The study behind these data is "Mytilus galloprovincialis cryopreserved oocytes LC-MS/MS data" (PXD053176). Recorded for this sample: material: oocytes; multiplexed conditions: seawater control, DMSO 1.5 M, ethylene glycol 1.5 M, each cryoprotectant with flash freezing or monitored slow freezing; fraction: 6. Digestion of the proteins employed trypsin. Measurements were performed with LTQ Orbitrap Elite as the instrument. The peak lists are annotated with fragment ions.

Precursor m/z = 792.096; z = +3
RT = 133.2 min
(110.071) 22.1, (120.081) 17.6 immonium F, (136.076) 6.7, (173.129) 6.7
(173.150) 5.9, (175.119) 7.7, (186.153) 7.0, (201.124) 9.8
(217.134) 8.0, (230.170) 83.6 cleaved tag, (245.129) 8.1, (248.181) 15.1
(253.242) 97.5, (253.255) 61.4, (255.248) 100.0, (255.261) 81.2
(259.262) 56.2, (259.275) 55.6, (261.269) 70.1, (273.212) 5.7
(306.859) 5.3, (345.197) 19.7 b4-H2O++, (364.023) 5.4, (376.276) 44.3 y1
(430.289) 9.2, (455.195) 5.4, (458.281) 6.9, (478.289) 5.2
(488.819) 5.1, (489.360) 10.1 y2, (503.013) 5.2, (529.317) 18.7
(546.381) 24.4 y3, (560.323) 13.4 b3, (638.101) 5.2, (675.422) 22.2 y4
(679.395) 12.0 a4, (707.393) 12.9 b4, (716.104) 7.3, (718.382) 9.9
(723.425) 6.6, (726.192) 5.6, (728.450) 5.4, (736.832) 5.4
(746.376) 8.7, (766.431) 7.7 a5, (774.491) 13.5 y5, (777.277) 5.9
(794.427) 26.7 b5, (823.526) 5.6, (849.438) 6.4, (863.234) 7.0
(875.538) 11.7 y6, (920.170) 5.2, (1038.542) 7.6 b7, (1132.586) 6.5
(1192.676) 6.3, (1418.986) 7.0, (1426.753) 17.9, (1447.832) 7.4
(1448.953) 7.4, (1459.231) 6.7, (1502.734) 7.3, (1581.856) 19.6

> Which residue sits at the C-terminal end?
K, that is, lysine.

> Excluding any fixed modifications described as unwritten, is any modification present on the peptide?
Yes, the peptide carries a TMT 6/10/11-plex tag on K2 and a TMT 6/10/11-plex tag on K18.

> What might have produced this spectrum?
SK[+229.1629]DFSPFMSSGVTVEGIK[+229.1629] - 99%

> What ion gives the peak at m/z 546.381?
The annotation at m/z 546.381 is y3, which stands for the last 3 residues (GIK), charge 1+.

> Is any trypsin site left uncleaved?
Yes, 1; the enzyme did not cut after K2.

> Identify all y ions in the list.
y1, y2, y3, y4, y5 and y6.